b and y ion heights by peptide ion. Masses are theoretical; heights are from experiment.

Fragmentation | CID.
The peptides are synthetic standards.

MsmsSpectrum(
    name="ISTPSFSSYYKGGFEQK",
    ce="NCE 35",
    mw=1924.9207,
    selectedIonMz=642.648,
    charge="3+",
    ions=[(201.1234, 1.1, "b2"), (275.1714, 0.7, "y2"), (276.1448, 0.1, "y4++"), (302.1711, 0.8, "b3"), (333.1663, 0.1, "y6++"), (397.2138, 0.3, "y7++"), (399.2238, 0.2, "b4"), (404.2140, 0.1, "y3"), (486.2558, 0.3, "b5"), (551.2824, 1.4, "y4"), (560.2771, 0.4, "y9++"), (603.7931, 0.5, "y10++"), (608.3038, 0.5, "y5"), (631.3086, 100.0, "b11++"), (633.3243, 4.4, "b6"), (647.3091, 0.3, "y11++"), (665.3253, 0.6, "y6"), (688.3301, 0.1, "b13++"), (720.8433, 1.7, "y12++"), (761.8643, 0.2, "b14++"), (764.3594, 1.9, "y13++"), (793.4203, 0.7, "y7"), (812.8857, 49.7, "y14++"), (826.3856, 1.0, "b15++"), (863.4096, 33.8, "y15++"), (890.4149, 0.5, "b16++"), (906.9256, 12.8, "y16++"), (956.4836, 0.1, "y8"), (970.4517, 0.1, "b9"), (1119.5470, 0.1, "y9"), (1133.5150, 0.1, "b10")]
)

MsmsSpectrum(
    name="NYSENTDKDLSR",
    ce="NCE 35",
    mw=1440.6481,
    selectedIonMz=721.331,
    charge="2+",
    ions=[(262.1510, 5.9, "y2"), (278.1135, 15.4, "b2"), (365.1456, 4.1, "b3"), (367.1956, 0.2, "y6++"), (375.2350, 44.8, "y3"), (417.7194, 0.8, "y7++"), (474.7409, 13.4, "y8++"), (490.2620, 23.8, "y4"), (494.1881, 2.8, "b4"), (534.2175, 0.7, "b9++"), (539.2622, 7.9, "y9++"), (582.7782, 100.0, "y10++"), (608.2311, 3.8, "b5"), (618.3569, 53.5, "y5"), (634.2755, 0.8, "b11++"), (664.3099, 28.4, "y11++"), (709.2787, 2.7, "b6"), (733.3839, 19.5, "y6"), (824.3057, 12.0, "b7"), (834.4316, 27.2, "y7"), (948.4745, 53.6, "y8"), (952.4007, 2.7, "b8"), (1067.4276, 37.8, "b9"), (1077.5171, 30.0, "y9"), (1164.5491, 63.3, "y10"), (1180.5117, 5.3, "b10"), (1267.5437, 3.9, "b11"), (1327.6124, 0.2, "y11")]
)

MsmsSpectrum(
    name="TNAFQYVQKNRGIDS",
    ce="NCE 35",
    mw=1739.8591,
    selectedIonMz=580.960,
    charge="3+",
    ions=[(216.0979, 13.1, "b2"), (221.0768, 2.8, "y2"), (274.1454, 0.2, "y5++"), (287.1350, 6.1, "b3"), (331.1668, 0.1, "y6++"), (334.1609, 0.2, "y3"), (391.1823, 1.0, "y4"), (395.2143, 2.6, "y7++"), (434.2034, 2.0, "b4"), (459.2436, 2.5, "y8++"), (508.7778, 5.3, "y9++"), (547.2834, 2.5, "y5"), (562.2620, 4.7, "b5"), (590.3094, 13.5, "y10++"), (597.7988, 0.1, "b10++"), (654.3387, 34.6, "y11++"), (661.3264, 1.8, "y6"), (675.8493, 4.6, "b11++"), (704.3600, 0.8, "b12++"), (725.3253, 2.4, "b6"), (727.8730, 52.6, "y12++"), (760.9020, 21.6, "b13++"), (763.3915, 100.0, "y13++"), (789.4213, 1.0, "y7"), (818.4155, 23.5, "b14++"), (820.4130, 14.6, "y14++"), (824.3937, 0.4, "b7"), (917.4799, 0.7, "y8"), (952.4523, 0.5, "b8"), (1016.5483, 0.3, "y9"), (1080.5472, 0.1, "b9"), (1179.6117, 0.1, "y10")]
)

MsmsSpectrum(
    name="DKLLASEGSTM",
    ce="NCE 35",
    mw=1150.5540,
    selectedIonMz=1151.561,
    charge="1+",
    ions=[(338.1380, 0.8, "y3"), (357.2133, 3.0, "b3"), (395.1595, 1.6, "y4"), (470.2973, 9.1, "b4"), (524.2021, 5.5, "y5"), (541.3344, 36.6, "b5"), (611.2341, 11.0, "y6"), (628.3665, 24.6, "b6"), (682.2712, 15.0, "y7"), (757.4091, 51.0, "b7"), (795.3553, 16.5, "y8"), (814.4305, 30.4, "b8"), (901.4625, 53.0, "b9"), (908.4393, 10.2, "y9"), (1002.5102, 100.0, "b10"), (1036.5343, 53.0, "y10")]
)

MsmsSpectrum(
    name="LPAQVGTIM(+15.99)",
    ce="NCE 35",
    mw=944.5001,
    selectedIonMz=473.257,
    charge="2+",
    ions=[(166.0532, 58.8, "y1"), (211.1441, 4.5, "b2"), (279.1373, 22.7, "y2"), (282.1812, 5.4, "b3"), (380.1850, 6.8, "y3"), (410.2398, 25.9, "b4"), (437.2065, 53.5, "y4"), (509.3082, 67.3, "b5"), (536.2748, 25.6, "y5"), (566.3297, 6.8, "b6"), (664.3334, 6.0, "y6"), (667.3774, 19.9, "b7"), (735.3705, 1.6, "y7"), (780.4614, 100.0, "b8"), (832.4233, 1.8, "y8")]
)

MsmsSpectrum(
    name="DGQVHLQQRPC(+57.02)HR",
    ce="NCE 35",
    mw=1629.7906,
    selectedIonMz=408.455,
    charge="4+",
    ions=[(158.0744, 0.1, "y3+++"), (173.0557, 3.1, "b2"), (175.1190, 1.3, "y1"), (190.4253, 0.7, "y4+++"), (236.6079, 0.1, "y3++"), (242.4590, 0.2, "y5+++"), (285.1343, 0.4, "y4++"), (285.1452, 0.4, "y6+++"), (301.1143, 2.8, "b3"), (312.1779, 0.5, "y2"), (327.8314, 0.4, "y7+++"), (363.1848, 1.3, "y5++"), (365.5261, 5.3, "y8+++"), (387.2037, 0.7, "b10+++"), (389.6957, 15.9, "b7++"), (400.1827, 62.6, "b4"), (411.2124, 4.3, "y9+++"), (427.2141, 5.0, "y6++"), (440.5473, 0.3, "b11+++"), (444.2352, 100.0, "y10+++"), (453.7250, 0.3, "b8++"), (486.2336, 1.4, "b12+++"), (486.9214, 12.8, "y11+++"), (491.2434, 6.1, "y7++"), (505.9285, 10.3, "y12+++"), (537.2416, 0.5, "b5"), (547.7855, 4.9, "y8++"), (569.2613, 0.5, "y4"), (580.3020, 0.1, "b10++"), (616.3149, 0.7, "y9++"), (650.3256, 0.1, "b6"), (660.3173, 0.1, "b11++"), (665.8491, 0.5, "y10++"), (728.8467, 0.1, "b12++"), (758.3891, 0.1, "y12++"), (778.3842, 0.1, "b7")]
)

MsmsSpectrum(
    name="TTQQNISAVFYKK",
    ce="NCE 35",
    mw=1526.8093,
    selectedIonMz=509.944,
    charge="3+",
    ions=[(147.1128, 1.0, "y1"), (203.1026, 14.4, "b2"), (293.1734, 1.3, "y4++"), (331.1612, 1.0, "b3"), (378.2262, 5.7, "y6++"), (421.7422, 6.1, "y7++"), (438.2711, 2.1, "y3"), (459.2198, 2.9, "b4"), (478.2842, 2.4, "y8++"), (535.3057, 6.4, "y9++"), (573.2627, 3.2, "b5"), (585.3395, 8.1, "y4"), (599.3350, 25.7, "y10++"), (663.3643, 100.0, "y11++"), (684.4079, 3.8, "y5"), (686.3468, 1.8, "b6"), (691.3591, 1.9, "b12++"), (713.8881, 21.6, "y12++"), (755.4450, 5.9, "y6"), (773.3788, 0.6, "b7"), (842.4771, 6.2, "y7"), (844.4159, 1.2, "b8"), (943.4843, 0.9, "b9"), (955.5612, 0.2, "y8"), (1069.6040, 0.3, "y9"), (1090.5527, 0.1, "b10"), (1253.6161, 0.3, "b11")]
)